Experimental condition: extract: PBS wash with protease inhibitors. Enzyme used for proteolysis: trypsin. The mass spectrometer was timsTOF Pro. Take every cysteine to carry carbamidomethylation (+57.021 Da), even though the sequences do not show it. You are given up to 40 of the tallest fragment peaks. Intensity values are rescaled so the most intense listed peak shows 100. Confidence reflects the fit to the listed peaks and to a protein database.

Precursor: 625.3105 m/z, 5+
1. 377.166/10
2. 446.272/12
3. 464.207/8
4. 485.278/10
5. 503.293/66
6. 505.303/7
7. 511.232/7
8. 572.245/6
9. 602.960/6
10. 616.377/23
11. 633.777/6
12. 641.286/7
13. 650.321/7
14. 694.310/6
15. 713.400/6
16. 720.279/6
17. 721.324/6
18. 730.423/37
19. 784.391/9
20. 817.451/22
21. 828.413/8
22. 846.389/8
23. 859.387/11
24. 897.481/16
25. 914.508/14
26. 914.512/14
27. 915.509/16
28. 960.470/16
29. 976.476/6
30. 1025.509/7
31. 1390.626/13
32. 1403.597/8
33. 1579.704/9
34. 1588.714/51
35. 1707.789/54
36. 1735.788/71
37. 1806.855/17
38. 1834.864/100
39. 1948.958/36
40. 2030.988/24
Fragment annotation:
y4	446.272
y5	503.293
y6	616.377
y7	730.423
y8	817.451
y9	914.508
b10++	641.286
b12+++	511.232
b13	1588.714
b14	1735.788
b15	1834.864
y5-H2O	485.278
y7-NH3	713.400
y9-NH3	897.481
b14-H2O++	859.387
b17-H2O	2030.988
a14	1707.789
a15	1806.855
y9 13C	915.509
ID: KHNHGFMWNEHLGFVLTCPSNLGTGLR
Estimated probability: 90%
Formula: C139H208N42O37S2
Calculated monoisotopic mass: 3121.5127 Da
Precursor error: +1.1 ppm
Intensity explained: 74%
Bonds covered: 11 of 26
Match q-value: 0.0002
Observed mass: 3121.516 Da
Order not fixed by the main ion series: K1-E10, H11-L12, L16-C18, T24-R27